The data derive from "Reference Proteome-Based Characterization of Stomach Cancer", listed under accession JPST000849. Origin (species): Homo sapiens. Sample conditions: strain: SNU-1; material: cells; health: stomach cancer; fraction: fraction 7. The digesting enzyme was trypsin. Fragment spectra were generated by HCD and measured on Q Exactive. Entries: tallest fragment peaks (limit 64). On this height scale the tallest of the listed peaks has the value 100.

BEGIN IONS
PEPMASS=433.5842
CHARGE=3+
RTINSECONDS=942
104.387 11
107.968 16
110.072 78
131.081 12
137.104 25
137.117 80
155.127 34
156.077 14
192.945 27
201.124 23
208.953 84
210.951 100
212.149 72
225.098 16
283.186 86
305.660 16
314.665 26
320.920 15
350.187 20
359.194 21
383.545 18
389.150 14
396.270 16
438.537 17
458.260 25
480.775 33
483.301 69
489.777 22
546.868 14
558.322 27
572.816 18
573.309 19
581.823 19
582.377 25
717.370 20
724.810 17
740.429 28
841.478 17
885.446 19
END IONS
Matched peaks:
ion	m/z
y1	155.127
y2	212.149
y3	283.186
y4	396.270
y5	483.301
y6	582.377
y8	740.429
y9	841.478
y10++	489.777
y12++	581.823
b4	458.260
b7	717.370
b7++	359.194
b12++	572.816
y1-H2O	137.117
y10-H2O++	480.775
y12-NH3++	573.309
b6-H2O++	314.665
b7-H2O++	350.187
internal SI	201.124
internal SH	225.098
Imm-H	110.072
Top hit: K(+8.01)PSHTSAVSIAGK(+8.01) 0.99
Modifications: a heavy SILAC label on K1 and a heavy SILAC label on K13
Calculated mass: 1297.7325 Da
Mass error: -1.3 ppm
Share of listed intensity explained: 63%
From protein: Echinoderm microtubule-associated protein-like 4 (EML4, Q9HC35)
Observed mass: 1297.731 Da